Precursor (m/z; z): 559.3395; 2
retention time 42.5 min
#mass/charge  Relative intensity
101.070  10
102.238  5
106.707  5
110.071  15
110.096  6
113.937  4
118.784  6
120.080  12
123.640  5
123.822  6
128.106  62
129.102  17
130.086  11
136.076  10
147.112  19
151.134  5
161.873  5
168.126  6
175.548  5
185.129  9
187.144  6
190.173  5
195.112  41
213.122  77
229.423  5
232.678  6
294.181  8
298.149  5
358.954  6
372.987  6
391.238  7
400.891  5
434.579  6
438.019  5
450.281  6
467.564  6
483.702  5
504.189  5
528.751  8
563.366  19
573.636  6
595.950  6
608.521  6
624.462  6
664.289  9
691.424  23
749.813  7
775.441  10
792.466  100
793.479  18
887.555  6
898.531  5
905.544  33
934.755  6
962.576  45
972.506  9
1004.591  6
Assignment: (+42.01)-LGITQLRFK
ID confidence: very strong
Alternative assignments: none close
PTMs: acetylation on the N-terminus; Molecular formula: C52H88N14O13; Precursor mass error: -1.0 ppm; Bonds covered: 8 of 8; Source protein: Phenylalanine--tRNA ligase alpha subunit (FARSA, Q9Y285); Residues: 398-406; Protein's organism: Homo sapiens; Measured neutral mass: 1116.664 Da
What each peak is: y6 = 792.47, b2 = 213.12, a1 = 128.11, y8 = 962.58, b2-H2O = 195.11, y5 = 691.42, y4 = 563.37, y1 = 147.11, y1-H2O = 129.10, imm(F) = 120.08, y1-NH3 = 130.09, imm(Q) = 101.07, y6-NH3 = 775.44, a2 = 185.13, y2 = 294.18, y3 = 450.28

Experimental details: Organism: Homo sapiens. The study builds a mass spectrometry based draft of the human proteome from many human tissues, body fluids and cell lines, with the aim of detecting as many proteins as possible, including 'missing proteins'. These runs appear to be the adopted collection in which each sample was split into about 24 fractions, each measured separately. Peptides were generated by digestion with trypsin. Fragmentation was carried out by HCD.